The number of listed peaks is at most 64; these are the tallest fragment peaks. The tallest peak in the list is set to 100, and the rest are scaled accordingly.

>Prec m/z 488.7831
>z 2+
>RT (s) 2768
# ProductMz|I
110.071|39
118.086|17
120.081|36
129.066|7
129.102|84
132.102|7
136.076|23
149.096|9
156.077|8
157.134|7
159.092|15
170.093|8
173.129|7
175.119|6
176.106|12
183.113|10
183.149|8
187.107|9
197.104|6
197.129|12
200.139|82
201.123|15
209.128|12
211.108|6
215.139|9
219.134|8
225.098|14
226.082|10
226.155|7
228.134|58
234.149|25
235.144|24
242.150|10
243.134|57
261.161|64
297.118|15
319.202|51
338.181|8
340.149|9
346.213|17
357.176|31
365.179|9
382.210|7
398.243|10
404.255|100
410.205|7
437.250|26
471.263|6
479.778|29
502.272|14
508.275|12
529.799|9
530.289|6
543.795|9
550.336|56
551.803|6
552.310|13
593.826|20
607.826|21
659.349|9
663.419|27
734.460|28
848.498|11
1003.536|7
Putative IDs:
* QNALIVRY (0.85)
* QNALLVRY (0.15)
Leucine and isoleucine cannot be told apart here.
Modified residues: none | Molecular formula: C44H73N13O12 | Monoisotopic mass: 975.5502 Da | Bond coverage: 7 of 7 | Precursor neutral mass: 975.552 Da
Ion assignments for the first candidate:
- 136.076: immonium Y
- 225.098: b2-H2O
- 226.082: b2-NH3
- 297.118: b3-NH3
- 338.181: y2
- 398.243: b7++
- 410.205: b4-NH3
- 437.250: y3
- 479.778: p-H2O++
- 550.336: y4
- 663.419: y5
- 734.460: y6
- 848.498: y7

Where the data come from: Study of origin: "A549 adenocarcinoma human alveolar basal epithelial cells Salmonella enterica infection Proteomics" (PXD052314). The study covers Escherichia coli and Homo sapiens. There was no protease digestion in this experiment. Instrument and fragmentation method: Orbitrap Exploris 480, HCD.